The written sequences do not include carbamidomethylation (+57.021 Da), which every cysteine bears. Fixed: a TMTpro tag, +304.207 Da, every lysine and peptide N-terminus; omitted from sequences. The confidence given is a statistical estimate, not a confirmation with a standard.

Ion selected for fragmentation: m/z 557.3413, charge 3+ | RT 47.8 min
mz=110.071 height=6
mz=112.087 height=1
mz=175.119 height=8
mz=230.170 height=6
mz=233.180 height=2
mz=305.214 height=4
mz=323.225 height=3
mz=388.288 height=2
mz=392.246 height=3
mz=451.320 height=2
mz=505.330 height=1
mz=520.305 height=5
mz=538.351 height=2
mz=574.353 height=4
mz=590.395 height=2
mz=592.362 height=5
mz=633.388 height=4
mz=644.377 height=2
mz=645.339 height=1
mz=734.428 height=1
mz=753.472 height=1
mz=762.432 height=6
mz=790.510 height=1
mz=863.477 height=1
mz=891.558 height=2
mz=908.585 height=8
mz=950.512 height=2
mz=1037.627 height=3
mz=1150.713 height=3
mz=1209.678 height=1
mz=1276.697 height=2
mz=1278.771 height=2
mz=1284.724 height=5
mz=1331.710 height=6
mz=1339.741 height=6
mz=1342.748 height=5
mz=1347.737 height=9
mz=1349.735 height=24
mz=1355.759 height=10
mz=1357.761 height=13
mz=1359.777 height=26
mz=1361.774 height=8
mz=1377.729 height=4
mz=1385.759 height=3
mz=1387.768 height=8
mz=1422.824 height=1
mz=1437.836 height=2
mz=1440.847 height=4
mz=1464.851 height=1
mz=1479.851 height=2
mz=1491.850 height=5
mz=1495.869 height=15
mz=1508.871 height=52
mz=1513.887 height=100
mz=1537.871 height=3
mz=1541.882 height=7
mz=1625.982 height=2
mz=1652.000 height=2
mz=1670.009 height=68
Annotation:
175.119  y1
908.585  y5
1037.627  y6
1150.713  y7
1278.771  y8
392.246  b1
520.305  b2
633.388  b3
762.432  b4
863.477  b5
950.512  b6
590.395  y2-NH3
790.510  y4-NH3
891.558  y5-NH3
1670.009  precursor
112.087  R-NH3 immonium
305.214  tag ion
Best match: SQLETSLKR
Match probability: 0.90
Next best: n/a
Mods: only the fixed ones
Molecular formula: C60[13C]14H130N16[15N]4O22
Monoisotopic mass: 1669.0020 Da
Precursor mass error: +0.1 ppm
Bonds covered: 7 of 8
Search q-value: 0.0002
From protein: Aflatoxin B1 aldehyde reductase member 2 (Akr7a2, Q8CG45)
Position in protein: 129-137
Species: Rattus norvegicus

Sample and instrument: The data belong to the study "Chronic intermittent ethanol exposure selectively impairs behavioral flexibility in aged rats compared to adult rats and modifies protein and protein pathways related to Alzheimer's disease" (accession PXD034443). Species of origin: Rattus norvegicus. The sample: material: hippocampus; time: young adult (8 weeks old at start); tmt mix: ethanol gavage and water gavage rats; fraction: 8. Digestion was done with trypsin. Acquisition was done on Q Exactive HF.